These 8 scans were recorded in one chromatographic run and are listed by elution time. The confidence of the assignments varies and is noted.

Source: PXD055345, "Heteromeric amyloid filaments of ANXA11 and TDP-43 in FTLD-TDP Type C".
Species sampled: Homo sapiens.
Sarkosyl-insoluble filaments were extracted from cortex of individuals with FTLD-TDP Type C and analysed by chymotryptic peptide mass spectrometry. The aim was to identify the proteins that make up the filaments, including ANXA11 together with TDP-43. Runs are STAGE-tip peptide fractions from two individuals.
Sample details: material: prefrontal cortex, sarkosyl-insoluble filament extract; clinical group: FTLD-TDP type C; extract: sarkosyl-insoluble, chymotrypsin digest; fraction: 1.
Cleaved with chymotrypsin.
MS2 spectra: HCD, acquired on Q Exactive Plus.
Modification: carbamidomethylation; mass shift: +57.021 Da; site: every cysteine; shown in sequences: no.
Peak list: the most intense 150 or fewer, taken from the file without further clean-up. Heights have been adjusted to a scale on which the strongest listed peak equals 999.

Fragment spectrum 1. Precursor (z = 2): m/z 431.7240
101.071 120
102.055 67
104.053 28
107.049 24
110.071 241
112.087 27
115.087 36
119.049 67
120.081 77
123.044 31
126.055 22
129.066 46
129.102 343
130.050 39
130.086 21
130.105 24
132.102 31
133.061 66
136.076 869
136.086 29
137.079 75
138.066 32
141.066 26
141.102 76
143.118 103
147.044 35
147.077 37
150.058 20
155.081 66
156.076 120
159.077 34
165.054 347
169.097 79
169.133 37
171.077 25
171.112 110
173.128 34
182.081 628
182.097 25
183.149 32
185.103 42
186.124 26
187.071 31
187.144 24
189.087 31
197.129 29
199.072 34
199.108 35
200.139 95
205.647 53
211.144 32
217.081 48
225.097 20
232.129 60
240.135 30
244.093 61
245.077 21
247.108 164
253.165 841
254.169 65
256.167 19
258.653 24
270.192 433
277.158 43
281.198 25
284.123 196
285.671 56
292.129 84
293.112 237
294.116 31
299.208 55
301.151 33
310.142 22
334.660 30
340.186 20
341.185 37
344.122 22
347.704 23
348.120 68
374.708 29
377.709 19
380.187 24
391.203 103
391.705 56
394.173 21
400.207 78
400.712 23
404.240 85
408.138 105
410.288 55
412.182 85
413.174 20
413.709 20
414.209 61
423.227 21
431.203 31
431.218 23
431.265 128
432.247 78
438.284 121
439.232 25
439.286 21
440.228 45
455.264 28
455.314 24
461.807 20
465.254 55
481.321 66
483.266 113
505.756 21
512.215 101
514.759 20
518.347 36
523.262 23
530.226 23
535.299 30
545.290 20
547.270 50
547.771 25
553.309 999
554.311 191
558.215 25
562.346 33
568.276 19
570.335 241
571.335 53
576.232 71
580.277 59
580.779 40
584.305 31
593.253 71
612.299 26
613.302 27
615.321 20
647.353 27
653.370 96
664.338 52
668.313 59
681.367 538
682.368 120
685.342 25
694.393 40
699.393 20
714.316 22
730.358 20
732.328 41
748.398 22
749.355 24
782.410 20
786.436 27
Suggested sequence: IRPADQY
Estimated confidence: 40%
Fragment annotation:
mz,ion
101.07,Q immonium
112.09,R-NH3 immonium
136.08,Y immonium
137.08,Y immonium 13C
141.10,internal PA-CO
159.08,internal AD-CO
169.10,internal PA
182.08,y1
187.07,internal AD
244.09,internal DQ
253.17,b2-NH3
254.17,b2-NH3 13C
270.19,b2
277.16,b5++
284.12,internal PAD
292.13,y2-H2O
293.11,y2-NH3
294.12,y2-NH3 13C
310.14,y2
341.19,b6++
408.14,y3-NH3
410.29,a4
412.18,internal PADQ
438.28,b4
439.29,b4 13C
440.23,internal RPAD
535.30,b5-H2O
553.31,b5
554.31,b5 13C
576.23,y5-NH3
593.25,y5
653.37,a6
664.34,b6-NH3
681.37,b6
682.37,b6 13C
732.33,y6-NH3
749.36,y6

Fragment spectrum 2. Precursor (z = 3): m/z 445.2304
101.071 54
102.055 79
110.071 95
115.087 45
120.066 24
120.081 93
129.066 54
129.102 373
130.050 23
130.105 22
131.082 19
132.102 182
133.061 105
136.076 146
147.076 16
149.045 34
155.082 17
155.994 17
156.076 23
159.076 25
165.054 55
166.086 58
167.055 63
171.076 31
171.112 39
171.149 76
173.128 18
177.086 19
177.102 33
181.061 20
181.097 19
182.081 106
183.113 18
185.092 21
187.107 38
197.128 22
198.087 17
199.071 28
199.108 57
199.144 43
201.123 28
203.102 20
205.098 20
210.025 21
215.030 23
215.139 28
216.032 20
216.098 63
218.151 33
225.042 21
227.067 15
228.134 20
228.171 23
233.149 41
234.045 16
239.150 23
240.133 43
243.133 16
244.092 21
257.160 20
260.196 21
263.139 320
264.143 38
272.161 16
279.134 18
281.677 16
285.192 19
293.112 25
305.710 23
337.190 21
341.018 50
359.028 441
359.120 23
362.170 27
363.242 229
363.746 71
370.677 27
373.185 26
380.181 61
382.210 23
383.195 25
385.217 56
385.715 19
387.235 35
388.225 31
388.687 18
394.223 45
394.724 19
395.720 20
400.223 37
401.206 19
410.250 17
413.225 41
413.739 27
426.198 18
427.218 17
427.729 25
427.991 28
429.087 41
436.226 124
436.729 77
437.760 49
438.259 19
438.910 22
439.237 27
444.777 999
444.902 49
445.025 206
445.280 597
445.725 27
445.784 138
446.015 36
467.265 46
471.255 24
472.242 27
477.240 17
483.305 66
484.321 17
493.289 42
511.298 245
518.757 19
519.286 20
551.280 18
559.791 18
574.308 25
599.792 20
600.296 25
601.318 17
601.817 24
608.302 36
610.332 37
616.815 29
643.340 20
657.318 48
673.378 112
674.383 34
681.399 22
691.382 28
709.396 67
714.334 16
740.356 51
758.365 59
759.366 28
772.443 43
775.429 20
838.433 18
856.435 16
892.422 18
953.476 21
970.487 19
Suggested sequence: TNEDVKQKQPF
Estimated confidence: 90%
Fragment annotation:
mz,ion
101.07,Q immonium
102.06,E immonium
120.08,F immonium
166.09,y1
198.09,b2-H2O
199.07,b2-NH3
216.10,b2
263.14,y2
264.14,y2 13C
373.19,y3-H2O
388.23,y6++
437.76,y7++
438.26,y7++ 13C
472.24,b8++
519.29,y4
551.28,y9-NH3++
559.79,y9++
608.30,y10-NH3++
616.82,y10++

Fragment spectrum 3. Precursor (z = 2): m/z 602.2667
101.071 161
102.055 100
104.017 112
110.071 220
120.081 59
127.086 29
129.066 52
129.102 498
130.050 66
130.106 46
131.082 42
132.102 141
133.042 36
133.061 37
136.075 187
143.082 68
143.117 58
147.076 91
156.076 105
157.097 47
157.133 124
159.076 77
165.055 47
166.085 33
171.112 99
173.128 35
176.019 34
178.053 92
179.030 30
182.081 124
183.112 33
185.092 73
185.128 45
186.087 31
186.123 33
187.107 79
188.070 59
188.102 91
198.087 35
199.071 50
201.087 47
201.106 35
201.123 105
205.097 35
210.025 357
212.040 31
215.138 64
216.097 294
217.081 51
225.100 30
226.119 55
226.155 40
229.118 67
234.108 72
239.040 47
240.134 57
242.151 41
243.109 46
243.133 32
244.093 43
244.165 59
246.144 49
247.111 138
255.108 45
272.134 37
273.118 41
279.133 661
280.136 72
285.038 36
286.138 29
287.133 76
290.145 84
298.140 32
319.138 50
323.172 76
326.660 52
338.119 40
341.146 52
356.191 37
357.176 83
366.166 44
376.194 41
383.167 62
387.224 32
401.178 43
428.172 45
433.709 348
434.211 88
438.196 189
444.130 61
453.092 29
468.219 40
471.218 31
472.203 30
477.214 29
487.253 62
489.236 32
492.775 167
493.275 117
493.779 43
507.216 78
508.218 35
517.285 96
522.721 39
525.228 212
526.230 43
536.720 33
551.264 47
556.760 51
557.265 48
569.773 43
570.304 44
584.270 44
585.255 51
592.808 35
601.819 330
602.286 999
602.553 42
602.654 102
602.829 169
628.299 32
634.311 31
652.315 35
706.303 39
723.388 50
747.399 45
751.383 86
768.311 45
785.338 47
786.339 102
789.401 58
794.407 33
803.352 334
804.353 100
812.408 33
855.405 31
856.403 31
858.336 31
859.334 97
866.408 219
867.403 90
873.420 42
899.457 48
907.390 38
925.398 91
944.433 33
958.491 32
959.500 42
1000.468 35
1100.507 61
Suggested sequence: NTGQPPQDSPY
Estimated confidence: 99%
Fragment annotation:
mz,ion
101.07,Q immonium
136.08,Y immonium
182.08,y1
188.10,a2
198.09,b2-H2O
199.07,b2-NH3
216.10,b2
255.11,b3-H2O
273.12,b3
279.13,y2
280.14,y2 13C
287.13,internal TGQ
323.17,internal QPP
341.15,internal PQD
366.17,y3
383.17,b4-H2O
401.18,b4
438.20,internal PPQD
525.23,internal PPQDS
526.23,internal PPQDS 13C
706.30,y6
785.34,y7-H2O
803.35,y7
804.35,y7 13C
907.39,b9-H2O
925.40,b9

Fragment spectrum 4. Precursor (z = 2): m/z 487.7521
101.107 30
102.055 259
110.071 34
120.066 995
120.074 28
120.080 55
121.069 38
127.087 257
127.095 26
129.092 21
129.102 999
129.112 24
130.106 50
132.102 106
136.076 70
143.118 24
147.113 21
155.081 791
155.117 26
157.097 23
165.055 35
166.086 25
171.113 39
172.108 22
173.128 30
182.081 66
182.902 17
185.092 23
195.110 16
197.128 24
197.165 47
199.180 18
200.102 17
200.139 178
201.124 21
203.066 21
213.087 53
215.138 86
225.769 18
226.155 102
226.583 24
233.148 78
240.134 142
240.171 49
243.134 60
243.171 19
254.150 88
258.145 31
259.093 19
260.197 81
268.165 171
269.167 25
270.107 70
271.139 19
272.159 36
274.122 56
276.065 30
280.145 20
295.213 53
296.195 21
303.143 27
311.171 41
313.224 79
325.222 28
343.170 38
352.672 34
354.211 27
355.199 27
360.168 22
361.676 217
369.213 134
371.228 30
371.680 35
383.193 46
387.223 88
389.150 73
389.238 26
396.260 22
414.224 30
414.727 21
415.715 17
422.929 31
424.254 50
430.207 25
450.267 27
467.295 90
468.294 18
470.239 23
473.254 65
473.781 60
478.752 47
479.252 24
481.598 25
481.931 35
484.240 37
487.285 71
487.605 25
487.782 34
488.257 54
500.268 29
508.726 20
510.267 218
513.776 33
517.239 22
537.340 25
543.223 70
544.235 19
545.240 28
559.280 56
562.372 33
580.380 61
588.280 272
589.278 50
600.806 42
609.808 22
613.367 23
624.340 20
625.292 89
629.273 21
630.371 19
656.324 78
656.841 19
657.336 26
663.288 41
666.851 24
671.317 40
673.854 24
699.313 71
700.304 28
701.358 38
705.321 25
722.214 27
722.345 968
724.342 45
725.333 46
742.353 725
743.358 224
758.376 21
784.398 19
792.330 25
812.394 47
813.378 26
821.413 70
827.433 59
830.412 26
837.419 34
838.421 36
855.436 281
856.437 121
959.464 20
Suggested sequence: AKICDPGLT
Estimated confidence: 90%
Fragment annotation:
mz,ion
101.11,K immonium
102.06,y1-H2O
120.07,y1
121.07,y1 13C
200.14,b2
215.14,y2-H2O
233.15,y2
268.17,internal PGL
269.17,internal PGL 13C
270.11,internal DPG
272.16,y3-H2O
295.21,b3-H2O
296.20,b3-NH3
313.22,b3
343.17,b6++
369.21,y4-H2O
371.68,b7++
383.19,internal DPGL
387.22,y4
389.15,internal ICD
473.25,b4
484.24,y5-H2O
517.24,internal KICD
588.28,b5
724.34,b7-H2O
725.33,b7-NH3
742.35,b7
743.36,b7 13C
837.42,b8-H2O
838.42,b8-H2O 13C
855.44,b8
856.44,b8 13C

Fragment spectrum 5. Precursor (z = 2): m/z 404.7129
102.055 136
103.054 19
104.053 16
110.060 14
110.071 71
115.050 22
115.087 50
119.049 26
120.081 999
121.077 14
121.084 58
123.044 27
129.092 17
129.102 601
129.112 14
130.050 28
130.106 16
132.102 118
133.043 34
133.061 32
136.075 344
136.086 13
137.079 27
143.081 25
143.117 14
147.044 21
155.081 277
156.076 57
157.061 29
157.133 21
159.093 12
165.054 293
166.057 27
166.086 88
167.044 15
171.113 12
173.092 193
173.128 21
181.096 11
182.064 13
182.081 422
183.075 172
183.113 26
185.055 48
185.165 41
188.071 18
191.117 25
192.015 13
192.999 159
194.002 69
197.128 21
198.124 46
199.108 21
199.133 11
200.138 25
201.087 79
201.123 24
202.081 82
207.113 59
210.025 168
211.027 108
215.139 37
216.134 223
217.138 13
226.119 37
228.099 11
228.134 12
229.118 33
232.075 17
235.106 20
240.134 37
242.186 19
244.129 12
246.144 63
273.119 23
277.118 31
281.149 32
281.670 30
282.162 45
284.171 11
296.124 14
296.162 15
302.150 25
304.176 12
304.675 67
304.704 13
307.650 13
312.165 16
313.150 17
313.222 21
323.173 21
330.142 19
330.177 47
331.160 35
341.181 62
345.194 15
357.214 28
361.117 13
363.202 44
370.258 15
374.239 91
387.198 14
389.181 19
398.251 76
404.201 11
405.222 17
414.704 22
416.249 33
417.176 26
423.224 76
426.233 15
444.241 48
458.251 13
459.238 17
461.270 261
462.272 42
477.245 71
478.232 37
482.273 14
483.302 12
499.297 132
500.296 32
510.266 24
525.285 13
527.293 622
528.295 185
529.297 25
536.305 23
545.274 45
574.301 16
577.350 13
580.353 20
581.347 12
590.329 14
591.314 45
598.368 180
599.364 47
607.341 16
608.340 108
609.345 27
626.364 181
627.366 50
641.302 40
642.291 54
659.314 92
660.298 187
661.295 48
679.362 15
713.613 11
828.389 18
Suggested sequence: EAFSKNL
Estimated confidence: 95%
Fragment annotation:
mz,ion
102.06,a1
120.08,F immonium
121.08,F immonium 13C
132.10,y1
173.09,a2
183.08,b2-H2O
201.09,b2
228.13,y2-H2O
229.12,y2-NH3
246.14,y2
296.16,y5-NH3++
304.68,y5++
312.17,internal SKN-H2O
330.14,b3-H2O
330.18,internal SKN
345.19,internal FSK-H2O
357.21,y3-NH3
363.20,internal FSK
374.24,y3
417.18,b4-H2O
444.24,y4-NH3
461.27,y4
462.27,y4 13C
477.25,internal FSKN
545.27,b5-H2O
590.33,y5-H2O
591.31,y5-NH3
608.34,y5
609.35,y5 13C
659.31,b6-H2O
660.30,b6-NH3
661.30,b6-NH3 13C

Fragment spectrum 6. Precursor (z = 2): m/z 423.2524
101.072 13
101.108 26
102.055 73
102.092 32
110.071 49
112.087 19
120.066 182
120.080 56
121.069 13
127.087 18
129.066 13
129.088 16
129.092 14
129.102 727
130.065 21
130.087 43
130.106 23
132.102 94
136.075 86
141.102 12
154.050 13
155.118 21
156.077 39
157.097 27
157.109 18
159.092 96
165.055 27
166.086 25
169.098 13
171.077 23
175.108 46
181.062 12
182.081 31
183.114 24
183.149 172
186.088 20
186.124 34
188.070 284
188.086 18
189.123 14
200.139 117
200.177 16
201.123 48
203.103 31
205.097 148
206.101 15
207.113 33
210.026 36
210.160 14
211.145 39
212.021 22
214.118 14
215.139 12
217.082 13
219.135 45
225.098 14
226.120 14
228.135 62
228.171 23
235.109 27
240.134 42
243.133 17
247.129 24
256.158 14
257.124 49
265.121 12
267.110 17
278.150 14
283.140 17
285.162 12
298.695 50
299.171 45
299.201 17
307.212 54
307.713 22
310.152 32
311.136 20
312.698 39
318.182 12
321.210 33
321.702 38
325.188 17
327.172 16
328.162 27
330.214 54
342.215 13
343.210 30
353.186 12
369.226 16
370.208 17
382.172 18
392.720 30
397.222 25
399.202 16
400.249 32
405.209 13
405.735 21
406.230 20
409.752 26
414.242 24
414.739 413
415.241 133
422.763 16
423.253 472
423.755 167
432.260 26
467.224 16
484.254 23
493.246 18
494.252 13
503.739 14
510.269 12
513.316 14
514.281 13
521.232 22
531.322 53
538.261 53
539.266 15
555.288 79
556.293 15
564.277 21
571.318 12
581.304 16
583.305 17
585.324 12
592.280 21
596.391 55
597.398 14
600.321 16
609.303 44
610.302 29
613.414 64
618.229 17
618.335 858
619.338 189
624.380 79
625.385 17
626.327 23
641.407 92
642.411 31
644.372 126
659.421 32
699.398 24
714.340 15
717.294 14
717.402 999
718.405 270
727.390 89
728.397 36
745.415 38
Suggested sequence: KVSRGLW
Estimated confidence: 50%
Fragment annotation:
mz,ion
101.11,a1
112.09,R-NH3 immonium
159.09,W immonium
200.18,a2
205.10,y1
206.10,y1 13C
210.16,b2-H2O
211.15,b2-NH3
228.17,b2
312.70,b6-NH3++
318.18,y2
321.21,b6++
343.21,internal VSR
414.24,internal SRGL
414.74,parent-NH3++
415.24,parent-NH3++ 13C
423.25,parent++
423.76,parent++ 13C
514.28,y4-NH3
600.32,y5-H2O
613.41,a6
618.34,y5
619.34,y5 13C
624.38,b6-NH3
625.39,b6-NH3 13C
641.41,b6
642.41,b6 13C
699.40,y6-H2O
717.40,y6
718.41,y6 13C

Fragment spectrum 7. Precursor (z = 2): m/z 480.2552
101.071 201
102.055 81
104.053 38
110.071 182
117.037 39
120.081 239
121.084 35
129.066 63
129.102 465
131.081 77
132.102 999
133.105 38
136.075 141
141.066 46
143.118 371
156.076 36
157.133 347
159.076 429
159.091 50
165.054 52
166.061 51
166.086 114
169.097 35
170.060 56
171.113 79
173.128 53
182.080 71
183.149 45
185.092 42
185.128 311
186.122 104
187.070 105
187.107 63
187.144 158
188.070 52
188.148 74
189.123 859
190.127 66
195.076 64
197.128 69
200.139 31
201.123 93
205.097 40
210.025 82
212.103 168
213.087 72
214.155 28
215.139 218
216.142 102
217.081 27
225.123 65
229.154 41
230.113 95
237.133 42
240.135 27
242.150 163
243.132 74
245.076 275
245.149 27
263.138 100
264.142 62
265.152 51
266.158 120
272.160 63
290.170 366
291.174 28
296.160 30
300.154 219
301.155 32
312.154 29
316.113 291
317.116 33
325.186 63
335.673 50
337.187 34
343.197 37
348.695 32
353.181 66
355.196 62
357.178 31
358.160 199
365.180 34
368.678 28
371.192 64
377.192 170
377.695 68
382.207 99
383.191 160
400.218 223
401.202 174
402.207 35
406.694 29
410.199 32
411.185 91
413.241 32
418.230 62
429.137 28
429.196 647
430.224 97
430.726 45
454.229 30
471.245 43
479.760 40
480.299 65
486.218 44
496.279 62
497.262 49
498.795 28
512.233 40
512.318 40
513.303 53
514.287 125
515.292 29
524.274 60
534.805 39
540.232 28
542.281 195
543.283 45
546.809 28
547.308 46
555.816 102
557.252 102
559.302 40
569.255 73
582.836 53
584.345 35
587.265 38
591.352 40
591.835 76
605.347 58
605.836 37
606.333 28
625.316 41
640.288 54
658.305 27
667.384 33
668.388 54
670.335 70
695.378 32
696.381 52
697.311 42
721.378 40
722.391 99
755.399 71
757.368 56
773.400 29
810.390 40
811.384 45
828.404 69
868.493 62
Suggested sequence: IADEIQTGL
Estimated confidence: 99%
Fragment annotation:
mz,ion
101.07,Q immonium
102.06,E immonium
132.10,y1
133.11,y1 13C
157.13,a2
171.11,y2-H2O
185.13,b2
189.12,y2
190.13,y2 13C
272.16,a3
290.17,y3
291.17,y3 13C
300.15,b3
301.16,b3 13C
316.11,internal ADE
317.12,internal ADE 13C
325.19,internal IQT-H2O
343.20,internal IQT
353.18,internal EIQ-H2O
358.16,internal DEI
371.19,internal EIQ
400.22,y4-H2O
401.20,y4-NH3
402.21,y4-NH3 13C
411.19,b4-H2O
418.23,y4
429.20,b4
471.25,parent-H2O++
486.22,internal DEIQ
513.30,y5-H2O
514.29,y5-NH3
515.29,y5-NH3 13C
524.27,b5-H2O
542.28,b5
543.28,b5 13C
670.34,b6
757.37,y7-H2O
810.39,b8-H2O
811.38,b8-NH3
828.40,b8

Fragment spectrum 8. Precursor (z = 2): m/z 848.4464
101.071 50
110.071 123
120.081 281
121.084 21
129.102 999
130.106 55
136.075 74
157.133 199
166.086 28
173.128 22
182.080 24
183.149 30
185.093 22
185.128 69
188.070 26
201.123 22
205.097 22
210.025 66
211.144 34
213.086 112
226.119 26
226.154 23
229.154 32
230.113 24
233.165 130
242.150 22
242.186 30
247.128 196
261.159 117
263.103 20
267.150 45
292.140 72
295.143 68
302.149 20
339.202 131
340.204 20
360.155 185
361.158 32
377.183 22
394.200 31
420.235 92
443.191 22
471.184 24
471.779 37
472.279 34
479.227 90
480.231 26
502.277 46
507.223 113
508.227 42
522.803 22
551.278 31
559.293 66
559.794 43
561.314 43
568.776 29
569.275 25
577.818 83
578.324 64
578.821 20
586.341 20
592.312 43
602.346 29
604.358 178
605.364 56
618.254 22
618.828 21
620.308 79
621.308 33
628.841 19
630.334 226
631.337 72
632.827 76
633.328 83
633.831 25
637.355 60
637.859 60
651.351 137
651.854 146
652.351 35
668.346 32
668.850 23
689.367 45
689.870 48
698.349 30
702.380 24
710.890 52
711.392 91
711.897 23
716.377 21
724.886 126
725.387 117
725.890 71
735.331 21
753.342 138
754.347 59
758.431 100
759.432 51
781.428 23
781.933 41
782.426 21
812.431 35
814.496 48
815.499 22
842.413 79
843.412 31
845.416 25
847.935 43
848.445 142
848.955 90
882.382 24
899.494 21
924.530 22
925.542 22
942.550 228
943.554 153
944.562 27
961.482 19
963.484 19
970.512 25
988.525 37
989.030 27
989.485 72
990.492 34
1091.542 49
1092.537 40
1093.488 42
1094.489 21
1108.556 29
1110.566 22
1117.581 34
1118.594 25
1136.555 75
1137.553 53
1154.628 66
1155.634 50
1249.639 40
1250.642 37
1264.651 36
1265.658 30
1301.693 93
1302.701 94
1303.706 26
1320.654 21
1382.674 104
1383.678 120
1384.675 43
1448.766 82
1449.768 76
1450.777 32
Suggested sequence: unidentified